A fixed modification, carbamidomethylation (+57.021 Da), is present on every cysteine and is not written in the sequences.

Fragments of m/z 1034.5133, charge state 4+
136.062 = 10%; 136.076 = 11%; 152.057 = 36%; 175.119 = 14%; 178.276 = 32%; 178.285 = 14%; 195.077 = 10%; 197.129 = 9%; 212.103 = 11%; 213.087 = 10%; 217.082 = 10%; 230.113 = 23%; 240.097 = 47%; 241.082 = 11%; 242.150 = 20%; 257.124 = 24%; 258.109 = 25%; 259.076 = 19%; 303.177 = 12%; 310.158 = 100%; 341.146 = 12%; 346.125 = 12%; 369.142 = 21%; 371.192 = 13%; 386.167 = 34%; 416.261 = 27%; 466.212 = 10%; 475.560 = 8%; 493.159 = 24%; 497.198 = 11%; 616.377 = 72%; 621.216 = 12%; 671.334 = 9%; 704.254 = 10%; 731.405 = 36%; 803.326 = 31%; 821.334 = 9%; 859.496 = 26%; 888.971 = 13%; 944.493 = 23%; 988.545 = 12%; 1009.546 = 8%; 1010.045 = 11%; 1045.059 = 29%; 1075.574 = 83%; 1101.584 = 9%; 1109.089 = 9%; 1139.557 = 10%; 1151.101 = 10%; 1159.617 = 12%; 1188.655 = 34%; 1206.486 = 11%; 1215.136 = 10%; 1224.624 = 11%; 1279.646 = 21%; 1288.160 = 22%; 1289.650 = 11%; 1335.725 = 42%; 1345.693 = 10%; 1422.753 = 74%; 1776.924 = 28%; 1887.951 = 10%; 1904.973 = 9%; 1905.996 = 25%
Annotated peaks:
mz,ion
175.119,y(1)
303.177,y(2)
416.261,y(3)
616.377,y(5)
731.405,y(6)
859.496,y(7)
988.545,y(8)
1075.574,y(9)
1188.655,y(10)
1335.725,y(11)
1422.753,y(12)
1776.924,y(13)
888.971,y(13)(2+)
1904.973,y(14)
1009.546,y(15)(2+)
1045.059,y(16)(2+)
1109.089,y(17)(2+)
1159.617,y(18)(2+)
1288.160,y(20)(2+)
217.082,b(2)
346.125,b(3)
493.159,b(4)
621.216,b(5)
821.334,b(7)
1206.486,b(10)
1887.951,y(14)-NH3
944.493,y(14)-NH3(2+)
1151.101,y(18)-NH3(2+)
1215.136,y(19)-H2O(2+)
1279.646,y(20)-NH3(2+)
704.254,b(6)-H2O
803.326,b(7)-H2O
212.103,int. QT-H2O
230.113,int. QT
240.097,int. QE-H2O
242.150,int. QI
257.124,int. QQ
258.109,int. QE
371.192,int. EQI
386.167,int. QQE
1010.045,y(15)(2+) isotope
Peptide matches: {"SEEM(+15.99)QTVQQEQILQETQALQK(+226.08)SFLSEKDSLLQR": "high"}
Formula: C175H288N48O63S2; Monoisotopic mass: 4134.0249 Da; Share of listed intensity explained: 70%; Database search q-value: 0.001; Protein match: Plectin (Plec, Q9QXS1); Taxon: Mus musculus; Measured neutral mass: 4134.024 Da; Stretches of unproven order: S1-E2, T6-V7, Q8-E10, Q11-L13, Q14-E15, S29-L30

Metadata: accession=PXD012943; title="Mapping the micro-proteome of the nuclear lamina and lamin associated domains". The biological source of the sample is Mus musculus. Proximity labelling (BioID with BioSITe peptide enrichment) in mouse fibroblasts maps proteins at the nuclear lamina and lamin-associated domains (LADs). Cells expressing BirA-m6A-tracer with DD-Dam-LMNB1 were grown with or without shield-1 ligand, and compared with LAP2β-BioID and BirA-m6A-tracer-only controls. Digestion enzyme: trypsin. MS/MS on LTQ Orbitrap, fragmentation by HCD.